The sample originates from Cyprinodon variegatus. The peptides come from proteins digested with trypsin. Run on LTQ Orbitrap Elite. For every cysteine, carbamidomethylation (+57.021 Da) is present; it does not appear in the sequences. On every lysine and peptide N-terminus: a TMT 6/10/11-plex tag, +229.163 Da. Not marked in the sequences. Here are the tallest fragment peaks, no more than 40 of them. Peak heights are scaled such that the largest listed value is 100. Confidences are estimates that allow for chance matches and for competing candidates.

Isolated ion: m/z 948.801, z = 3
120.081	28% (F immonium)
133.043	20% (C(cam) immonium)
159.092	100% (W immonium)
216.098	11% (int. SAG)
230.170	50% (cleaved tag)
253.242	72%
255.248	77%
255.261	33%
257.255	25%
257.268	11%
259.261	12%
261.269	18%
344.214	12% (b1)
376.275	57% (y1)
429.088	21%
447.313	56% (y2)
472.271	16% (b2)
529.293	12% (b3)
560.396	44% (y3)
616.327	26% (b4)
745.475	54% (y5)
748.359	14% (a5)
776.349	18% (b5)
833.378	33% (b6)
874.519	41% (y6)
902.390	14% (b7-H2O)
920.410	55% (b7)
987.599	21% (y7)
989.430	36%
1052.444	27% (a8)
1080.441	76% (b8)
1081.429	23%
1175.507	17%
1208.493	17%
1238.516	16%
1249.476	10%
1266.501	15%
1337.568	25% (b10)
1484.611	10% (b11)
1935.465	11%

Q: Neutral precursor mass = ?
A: The calculation (m/z − 1.00728) × 3 returns 2843.381 Da.

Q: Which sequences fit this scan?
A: NQGSCGSCWAFSSAGALEGQLAK (0.99)

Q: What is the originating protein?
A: Cathepsin K (A0A3Q2DBK8), residues 136 to 158.

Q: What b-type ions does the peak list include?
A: b1, b2, b3, b4, b5, b6, b7, b8, b10 and b11.

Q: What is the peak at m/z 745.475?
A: m/z 745.475 is due to y5, that is, the last 5 residues (GQLAK), charge 1+.

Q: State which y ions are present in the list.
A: y1, y2, y3, y5, y6 and y7.